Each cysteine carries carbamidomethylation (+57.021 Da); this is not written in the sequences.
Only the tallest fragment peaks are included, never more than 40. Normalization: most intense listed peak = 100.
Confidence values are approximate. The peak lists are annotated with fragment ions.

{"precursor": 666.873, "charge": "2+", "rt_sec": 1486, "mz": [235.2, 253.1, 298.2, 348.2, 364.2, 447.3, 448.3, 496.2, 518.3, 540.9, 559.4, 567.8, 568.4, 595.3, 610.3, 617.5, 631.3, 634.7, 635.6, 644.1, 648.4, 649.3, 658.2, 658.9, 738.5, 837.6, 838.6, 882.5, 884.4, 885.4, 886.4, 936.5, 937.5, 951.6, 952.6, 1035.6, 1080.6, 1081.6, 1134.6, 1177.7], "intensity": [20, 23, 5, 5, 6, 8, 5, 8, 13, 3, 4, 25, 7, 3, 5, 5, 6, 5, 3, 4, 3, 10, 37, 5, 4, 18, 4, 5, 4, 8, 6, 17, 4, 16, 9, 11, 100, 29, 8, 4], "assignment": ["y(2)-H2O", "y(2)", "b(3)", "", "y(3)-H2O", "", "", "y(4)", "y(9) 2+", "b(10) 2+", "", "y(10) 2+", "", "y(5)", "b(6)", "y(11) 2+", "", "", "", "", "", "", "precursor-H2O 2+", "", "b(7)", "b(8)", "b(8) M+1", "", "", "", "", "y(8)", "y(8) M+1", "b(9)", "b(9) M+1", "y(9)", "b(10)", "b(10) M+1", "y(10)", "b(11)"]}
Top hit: VVVVGRQVNEPH (0.99)
Elemental formula: C58H97N19O17 | Monoisotopic mass: 1331.7310 Da | Matched intensity: 81% | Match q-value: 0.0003 | Neutral mass: 1331.731 Da | Specificity: one end was not made by the enzyme | Order not shown by the fragments: G5-R6

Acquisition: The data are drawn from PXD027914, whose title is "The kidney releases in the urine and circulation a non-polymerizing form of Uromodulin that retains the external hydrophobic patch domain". The sample was obtained from Homo sapiens. Experimental condition: method: Orbitrap Fusion Lumos, chymotrypsin digest, CID. Enzymatic digestion was performed using chymotrypsin. Peptides were fragmented with CID. Low-resolution MS/MS; allow 0.5 m/z on fragment masses.